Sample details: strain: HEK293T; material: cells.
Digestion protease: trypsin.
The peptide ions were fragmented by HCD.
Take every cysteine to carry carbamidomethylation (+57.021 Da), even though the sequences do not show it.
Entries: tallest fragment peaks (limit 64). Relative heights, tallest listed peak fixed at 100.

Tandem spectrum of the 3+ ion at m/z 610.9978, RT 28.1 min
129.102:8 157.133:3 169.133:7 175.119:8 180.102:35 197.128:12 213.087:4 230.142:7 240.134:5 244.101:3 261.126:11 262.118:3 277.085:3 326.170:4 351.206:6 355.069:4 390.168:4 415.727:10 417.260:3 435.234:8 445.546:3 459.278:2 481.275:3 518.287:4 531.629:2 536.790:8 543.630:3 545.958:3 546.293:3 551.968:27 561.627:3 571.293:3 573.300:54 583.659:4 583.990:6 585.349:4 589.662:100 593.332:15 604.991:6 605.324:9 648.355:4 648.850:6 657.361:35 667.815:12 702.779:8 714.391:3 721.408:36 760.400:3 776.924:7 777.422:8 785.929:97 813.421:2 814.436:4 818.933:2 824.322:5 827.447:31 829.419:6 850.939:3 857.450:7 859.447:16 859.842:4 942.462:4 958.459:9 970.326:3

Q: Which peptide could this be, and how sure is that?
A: IM(+15.99)EKQLLEELERQR
Estimated probability: 0.99

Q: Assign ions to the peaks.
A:
| m/z | ion |
|---|---|
| 175.119 | y1 |
| 197.128 | b2-CH4SO |
| 230.142 | y3^2 |
| 261.126 | b2 |
| 277.085 | int M(+15.99)E |
| 326.170 | b3-CH4SO |
| 351.206 | y5^2 |
| 390.168 | b3 |
| 415.727 | y6^2 |
| 459.278 | y3 |
| 481.275 | y11^3 |
| 536.790 | y8^2 |
| 571.293 | y4-NH3 |
| 573.300 | y13^3 |
| 589.662 | parent-CH4SO^3 |
| 593.332 | y9^2 |
| 604.991 | parent-H2O^3 |
| 605.324 | parent-NH3^3 |
| 648.355 | y10-H2O^2 |
| 648.850 | y10-NH3^2 |
| 657.361 | y10^2 |
| 721.408 | y11^2 |
| 776.924 | y12-H2O^2 |
| 777.422 | y12-NH3^2 |
| 785.929 | y12^2 |
| 813.421 | y6-NH3 |
| 827.447 | y13-CH4SO^2 |
| 850.939 | y13-NH3^2 |
| 859.447 | y13^2 |
| 942.462 | y7-NH3 |